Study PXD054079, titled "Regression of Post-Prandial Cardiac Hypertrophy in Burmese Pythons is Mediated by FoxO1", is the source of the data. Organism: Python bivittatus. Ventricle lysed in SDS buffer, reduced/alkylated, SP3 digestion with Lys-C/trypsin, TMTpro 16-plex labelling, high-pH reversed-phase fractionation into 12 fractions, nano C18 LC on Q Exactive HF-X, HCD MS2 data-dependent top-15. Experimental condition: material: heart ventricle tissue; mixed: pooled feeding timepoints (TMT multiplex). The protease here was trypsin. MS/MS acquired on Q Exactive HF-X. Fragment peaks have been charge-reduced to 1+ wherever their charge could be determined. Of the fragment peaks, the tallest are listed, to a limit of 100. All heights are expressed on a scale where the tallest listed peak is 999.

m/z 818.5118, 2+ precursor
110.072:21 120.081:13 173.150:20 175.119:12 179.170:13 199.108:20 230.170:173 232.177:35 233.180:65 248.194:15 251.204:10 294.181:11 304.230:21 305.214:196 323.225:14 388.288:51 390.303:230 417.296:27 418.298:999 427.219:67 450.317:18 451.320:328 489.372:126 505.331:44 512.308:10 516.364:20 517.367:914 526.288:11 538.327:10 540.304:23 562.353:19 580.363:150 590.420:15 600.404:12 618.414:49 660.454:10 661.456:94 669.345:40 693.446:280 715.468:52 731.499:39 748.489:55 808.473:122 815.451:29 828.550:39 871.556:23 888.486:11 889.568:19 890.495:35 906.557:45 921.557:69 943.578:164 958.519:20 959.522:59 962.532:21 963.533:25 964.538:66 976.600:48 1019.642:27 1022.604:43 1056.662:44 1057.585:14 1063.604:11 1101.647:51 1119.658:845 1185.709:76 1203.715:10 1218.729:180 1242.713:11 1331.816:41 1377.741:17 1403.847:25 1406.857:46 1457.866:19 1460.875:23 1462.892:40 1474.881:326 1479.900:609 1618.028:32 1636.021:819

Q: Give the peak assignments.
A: 418.298 b1; 517.367 b2; 1119.658 y7; 1636.021 p; 451.320 y1; 693.446 y3; 390.303 a1; 305.214 cleaved tag; 1218.729 y8; 943.578 b6; 580.363 y2; 489.372 a2; 808.473 y4; 1185.709 b8; 921.557 y5; 427.219 int. PTLD; 715.468 b4; 1101.647 y7-H2O; 1056.662 b7; 1022.604 y6; 669.345 int. PTLDLE; 828.550 b5; 540.304 int. PTLDL; 199.108 int. PT; 562.353 y2-H2O

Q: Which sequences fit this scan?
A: [TMTpro]-LVPTLDLEK[TMTpro] (almost certain)

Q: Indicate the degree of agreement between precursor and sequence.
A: The mass error is -0.8 ppm, as the calculated m/z is 818.5125.

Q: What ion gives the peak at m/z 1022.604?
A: m/z: 1022.604 | Ion: y6 | Description: the last 6 residues (TLDLEK), charge 1+